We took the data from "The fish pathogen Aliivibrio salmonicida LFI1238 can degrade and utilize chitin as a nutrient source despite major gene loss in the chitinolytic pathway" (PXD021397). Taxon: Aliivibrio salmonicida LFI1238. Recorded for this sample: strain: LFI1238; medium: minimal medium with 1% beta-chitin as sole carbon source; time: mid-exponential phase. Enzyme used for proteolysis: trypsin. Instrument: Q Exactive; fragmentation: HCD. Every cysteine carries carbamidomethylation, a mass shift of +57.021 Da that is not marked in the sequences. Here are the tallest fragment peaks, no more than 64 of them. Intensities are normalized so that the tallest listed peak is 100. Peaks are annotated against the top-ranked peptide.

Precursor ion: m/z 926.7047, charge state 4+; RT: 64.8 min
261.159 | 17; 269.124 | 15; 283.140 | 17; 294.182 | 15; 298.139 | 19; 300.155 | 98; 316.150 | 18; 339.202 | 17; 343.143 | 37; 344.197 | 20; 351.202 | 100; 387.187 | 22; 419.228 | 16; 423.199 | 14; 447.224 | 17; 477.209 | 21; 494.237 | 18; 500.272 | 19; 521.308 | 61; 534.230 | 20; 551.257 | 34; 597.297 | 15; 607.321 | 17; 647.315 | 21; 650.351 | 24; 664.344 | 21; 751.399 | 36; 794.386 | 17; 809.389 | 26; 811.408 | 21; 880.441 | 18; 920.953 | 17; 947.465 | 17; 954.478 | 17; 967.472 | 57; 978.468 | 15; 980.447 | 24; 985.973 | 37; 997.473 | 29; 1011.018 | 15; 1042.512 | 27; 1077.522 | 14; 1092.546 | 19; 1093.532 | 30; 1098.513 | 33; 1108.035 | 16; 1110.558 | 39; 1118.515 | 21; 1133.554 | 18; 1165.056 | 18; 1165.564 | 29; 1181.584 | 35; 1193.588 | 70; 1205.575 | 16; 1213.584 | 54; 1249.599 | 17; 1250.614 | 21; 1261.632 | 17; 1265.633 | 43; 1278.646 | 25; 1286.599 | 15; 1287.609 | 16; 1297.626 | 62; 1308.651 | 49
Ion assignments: 351.20 (y3+ +FGK), 521.31 (y5+ +GL), 261.16 (y5++), 650.35 (y6+ +E), 751.40 (y7+ +T), 880.44 (y8+ +E), 967.47 (y9+ +S), 1098.51 (y10+ +M), 1308.65 (y12+ +PL), 985.97 (y17++), 1042.51 (y18++ +L), 1108.04 (y19++ +M), 1165.06 (y20++ +N), 1213.58 (y21++ +P), 809.39 (y21+++), 1297.63 (y23++ +PA), 300.16 (b3+ +GEL), 447.22 (b4+ +F), 997.47 (b10+), 1110.56 (b11+ +L), 1278.65 (b13+ +PA), 1193.59 (y11-H2O+), 597.30 (y11-H2O++), 1181.58 (y21-CH4SO++), 1265.63 (y23-CH4SO++), 980.45 (b10-NH3+), 1092.55 (b11-H2O+), 1093.53 (b11-NH3+), 1261.63 (b13-NH3+), 419.23 (a4+), 269.12 (internal GPN), 283.14 (internal GPQ), 339.20 (internal PQL), 343.14 (internal PNM), 494.24 (internal PNGPQ), 607.32 (internal PNGPQL), 1165.56 (y20++ M+1)
Proposed sequence: GELFGPNGPQLPAPNMLMM(ox)DRIPLMSETEGLFGK, probability 0.55; or GELFGPNGPQLPAPNMLM(ox)MDRIPLMSETEGLFGK, probability 0.40
Observed mass: 3702.790 Da